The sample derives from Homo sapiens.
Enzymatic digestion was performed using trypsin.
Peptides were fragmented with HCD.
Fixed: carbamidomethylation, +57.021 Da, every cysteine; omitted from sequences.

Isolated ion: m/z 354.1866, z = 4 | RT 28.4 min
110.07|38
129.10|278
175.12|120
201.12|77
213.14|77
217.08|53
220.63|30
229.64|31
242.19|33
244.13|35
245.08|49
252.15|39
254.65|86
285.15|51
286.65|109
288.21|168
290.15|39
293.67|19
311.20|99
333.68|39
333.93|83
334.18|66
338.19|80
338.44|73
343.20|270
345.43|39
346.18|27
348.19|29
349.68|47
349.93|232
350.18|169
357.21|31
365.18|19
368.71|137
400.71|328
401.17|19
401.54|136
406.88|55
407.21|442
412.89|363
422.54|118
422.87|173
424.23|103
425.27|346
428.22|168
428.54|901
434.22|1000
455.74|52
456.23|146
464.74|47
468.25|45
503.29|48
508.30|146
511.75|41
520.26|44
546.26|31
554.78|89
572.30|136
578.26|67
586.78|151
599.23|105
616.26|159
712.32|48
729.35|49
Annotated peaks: {"175.12": "y1 +R", "288.21": "y2 +I", "425.27": "y3 +H", "213.14": "y3^2", "572.30": "y4 +M(ox)", "286.65": "y4^2", "343.20": "y5^2 +L", "400.71": "y6^2 +D", "464.74": "y7^2 +Q", "586.78": "y9^2 +DE", "434.22": "y10^3 +K", "242.19": "b2 +IK", "357.21": "b3 +D", "729.35": "b6 +EQD", "365.18": "b6^2", "508.30": "y4-64", "254.65": "y4-64^2", "311.20": "y5-64^2", "368.71": "y6-64^2", "455.74": "y7-18^2", "456.23": "y7-17^2", "520.26": "y8-18^2", "554.78": "y9-64^2", "578.26": "y9-17^2", "468.25": "b4-18", "712.32": "b6-17", "338.19": "parent-64^4", "349.68": "parent-18^4", "349.93": "parent-17^4", "217.08": "int. DE-28", "244.13": "int. KD", "245.08": "int. DE", "110.07": "H immonium", "338.44": "parent-64^4 13C", "350.18": "parent-17^4 13C"}
First choice: IKDEQDLM(ox)HIR
Probability correct: 99%
Explained intensity: 55% | Taxon: Homo sapiens | Neutral mass: 1412.717 Da